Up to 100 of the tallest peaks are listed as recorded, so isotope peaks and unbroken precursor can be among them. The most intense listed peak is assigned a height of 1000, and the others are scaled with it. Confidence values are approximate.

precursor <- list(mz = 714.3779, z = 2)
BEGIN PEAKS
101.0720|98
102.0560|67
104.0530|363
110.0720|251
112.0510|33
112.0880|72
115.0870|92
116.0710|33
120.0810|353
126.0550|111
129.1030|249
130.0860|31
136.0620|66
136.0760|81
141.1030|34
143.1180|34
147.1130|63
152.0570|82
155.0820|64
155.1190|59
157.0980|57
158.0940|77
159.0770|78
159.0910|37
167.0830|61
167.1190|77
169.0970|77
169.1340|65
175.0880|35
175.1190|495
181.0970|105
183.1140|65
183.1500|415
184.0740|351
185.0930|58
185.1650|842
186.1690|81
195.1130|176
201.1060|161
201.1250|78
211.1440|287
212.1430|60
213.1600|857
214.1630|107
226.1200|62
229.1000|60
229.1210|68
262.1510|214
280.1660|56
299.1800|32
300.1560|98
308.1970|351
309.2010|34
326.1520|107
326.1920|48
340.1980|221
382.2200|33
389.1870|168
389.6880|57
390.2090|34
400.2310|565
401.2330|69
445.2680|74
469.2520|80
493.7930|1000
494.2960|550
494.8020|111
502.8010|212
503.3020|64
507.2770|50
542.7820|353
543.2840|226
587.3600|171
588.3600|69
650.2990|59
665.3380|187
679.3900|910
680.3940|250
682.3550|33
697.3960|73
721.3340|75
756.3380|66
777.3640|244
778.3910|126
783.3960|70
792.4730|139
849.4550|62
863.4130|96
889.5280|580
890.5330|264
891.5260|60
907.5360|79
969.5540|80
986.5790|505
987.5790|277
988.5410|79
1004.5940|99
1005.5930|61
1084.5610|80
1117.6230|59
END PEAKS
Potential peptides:
  LVMPPLPLS(+79.97)PQR, probability 0.99
PTMs: phosphorylation on S9
Calculated monoisotopic mass: 1426.7408 Da
Precursor error: +0.3 ppm
Bonds covered: 5 of 11
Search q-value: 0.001
Species: Neurospora crassa
Order not fixed by the main ion series: L1-V2, P4-L6, P7-S9, P10-Q11
Peaks accounted for: 101.07: Q immonium | 104.05: M immonium | 112.09: R-NH3 immonium | 158.09: y1-NH3 | 167.12: int. PP-CO | 175.12: y1 | 183.15: int. PL-CO | 185.17: a2 | 186.17: a2 13C | 195.11: int. PP | 201.11: int. MP-CO | 211.14: int. PL | 213.16: b2 | 214.16: b2 13C | 226.12: int. PQ | 229.10: int. MP | 308.20: int. PPL | 309.20: int. PPL 13C | 326.15: int. MPP | 326.19: b3-H2O | 340.20: y6-H3PO4++ | 382.22: y3-H2O | 389.19: y6++ | 389.69: y6++ 13C | 400.23: y3 | 401.23: y3 13C | 445.27: y8-H3PO4++ | 469.25: y4-H3PO4 | 493.79: y9-H3PO4++ | 494.30: y9-H3PO4++ 13C | 494.80: y9-H3PO4++ 13C2 | 542.78: y9++ | 543.28: y9++ 13C | 679.39: y6-H3PO4 | 680.39: y6-H3PO4 13C | 777.36: y6 | 792.47: y7-H3PO4 | 889.53: y8-H3PO4 | 890.53: y8-H3PO4 13C | 986.58: y9-H3PO4 | 987.58: y9-H3PO4 13C | 1084.56: y9 | 1117.62: y10-H3PO4

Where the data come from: The sample was sourced from Neurospora crassa. Sample conditions: strain: FGSC 2489; genotype: wild type; medium: Vogel's salts, pre-grown on 2% sucrose; treatment: D-galacturonic acid + L-rhamnose; dose: 1 mM each; time: 2 minute; extract: IMAC phosphopeptide enrichment. Cleavage enzyme: trypsin. The experiment used Q Exactive as its mass spectrometer.